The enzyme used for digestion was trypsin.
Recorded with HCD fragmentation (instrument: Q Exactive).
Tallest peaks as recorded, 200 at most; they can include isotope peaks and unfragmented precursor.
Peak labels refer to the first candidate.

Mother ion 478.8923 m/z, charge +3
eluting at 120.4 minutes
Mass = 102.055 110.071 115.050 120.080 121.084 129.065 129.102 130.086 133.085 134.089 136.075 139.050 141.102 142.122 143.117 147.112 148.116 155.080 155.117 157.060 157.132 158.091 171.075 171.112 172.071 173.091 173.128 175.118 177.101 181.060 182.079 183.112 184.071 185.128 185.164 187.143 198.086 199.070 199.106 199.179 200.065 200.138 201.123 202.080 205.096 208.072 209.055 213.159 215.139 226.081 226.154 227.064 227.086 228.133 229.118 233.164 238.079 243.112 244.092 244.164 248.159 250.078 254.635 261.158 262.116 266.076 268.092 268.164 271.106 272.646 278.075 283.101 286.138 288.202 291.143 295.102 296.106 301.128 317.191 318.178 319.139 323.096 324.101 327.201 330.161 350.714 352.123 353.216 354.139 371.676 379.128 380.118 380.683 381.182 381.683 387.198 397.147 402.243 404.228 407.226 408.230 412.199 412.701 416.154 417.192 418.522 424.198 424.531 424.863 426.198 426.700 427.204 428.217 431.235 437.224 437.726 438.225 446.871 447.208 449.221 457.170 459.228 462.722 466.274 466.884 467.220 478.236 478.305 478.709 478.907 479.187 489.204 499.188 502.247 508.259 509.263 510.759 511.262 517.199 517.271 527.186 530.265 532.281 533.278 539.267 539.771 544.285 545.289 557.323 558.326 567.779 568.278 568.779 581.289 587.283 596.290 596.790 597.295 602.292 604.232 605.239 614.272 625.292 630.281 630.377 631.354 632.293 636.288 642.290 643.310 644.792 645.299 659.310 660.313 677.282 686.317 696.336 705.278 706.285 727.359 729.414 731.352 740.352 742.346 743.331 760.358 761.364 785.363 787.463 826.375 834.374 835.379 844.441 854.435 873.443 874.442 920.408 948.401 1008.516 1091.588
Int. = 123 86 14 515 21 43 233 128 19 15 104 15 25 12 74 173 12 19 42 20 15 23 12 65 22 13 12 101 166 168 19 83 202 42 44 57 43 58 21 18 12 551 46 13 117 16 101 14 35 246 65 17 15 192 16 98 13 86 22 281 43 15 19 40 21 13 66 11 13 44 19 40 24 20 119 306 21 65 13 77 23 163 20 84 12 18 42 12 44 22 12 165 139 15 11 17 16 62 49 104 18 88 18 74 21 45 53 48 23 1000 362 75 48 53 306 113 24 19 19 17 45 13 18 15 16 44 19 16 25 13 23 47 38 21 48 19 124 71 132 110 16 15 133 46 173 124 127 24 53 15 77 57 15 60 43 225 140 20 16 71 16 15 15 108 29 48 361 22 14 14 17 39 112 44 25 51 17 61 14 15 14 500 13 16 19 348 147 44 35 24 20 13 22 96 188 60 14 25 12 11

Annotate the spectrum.
| m/z | ion |
|---|---|
| 102.055 | a1 |
| 110.071 | imm H |
| 120.080 | imm F |
| 121.084 | imm F 13C |
| 129.102 | y1-H2O |
| 130.086 | y1-NH3 |
| 136.075 | imm Y |
| 147.112 | y1 |
| 148.116 | y1 13C |
| 172.071 | internal GGG |
| 226.081 | b2-H2O |
| 226.154 | y2-H2O |
| 227.064 | b2-NH3 |
| 227.086 | b2-H2O 13C |
| 244.092 | b2 |
| 244.164 | y2 |
| 262.116 | internal GGF |
| 272.646 | y4++ |
| 283.101 | b3-H2O |
| 318.178 | internal GFL |
| 319.139 | internal GGGF |
| 330.161 | y5++ |
| 354.139 | internal TDH |
| 371.676 | y6-H2O++ |
| 380.683 | y6++ |
| 381.182 | y6++ 13C |
| 381.683 | y6++ 13C2 |
| 397.147 | b5-H2O |
| 407.226 | y3 |
| 408.230 | y3 13C |
| 416.154 | internal DHY |
| 428.217 | y7-H2O++ |
| 437.224 | y7++ |
| 437.726 | y7++ 13C |
| 438.225 | y7++ 13C2 |
| 467.220 | internal LTDH |
| 502.247 | y8-NH3++ |
| 510.759 | y8++ |
| 511.262 | y8++ 13C |
| 517.199 | internal TDHY |
| 530.265 | y9-H2O++ |
| 539.267 | y9++ |
| 539.771 | y9++ 13C |
| 544.285 | y4 |
| 545.289 | y4 13C |
| 567.779 | y10++ |
| 568.278 | y10++ 13C |
| 568.779 | y10++ 13C2 |
| 587.283 | y11-H2O++ |
| 596.290 | y11++ |
| 596.790 | y11++ 13C |
| 597.295 | y11++ 13C2 |
| 642.290 | y5-NH3 |
| 659.310 | y5 |
| 660.313 | y5 13C |
| 742.346 | y6-H2O |
| 743.331 | y6-NH3 |
| 760.358 | y6 |
| 761.364 | y6 13C |
| 873.443 | y7 |
| 874.442 | y7 13C |

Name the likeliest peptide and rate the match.
ENGGGFLTDHYPK (0.99)

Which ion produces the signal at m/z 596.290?
m/z 596.290 is assigned as y11++, that is, the last 11 residues (GGGFLTDHYPK), charge 2+.

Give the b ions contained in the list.
b2.

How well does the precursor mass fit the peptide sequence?
From the calculated m/z, 478.8931, an error of -1.7 ppm follows.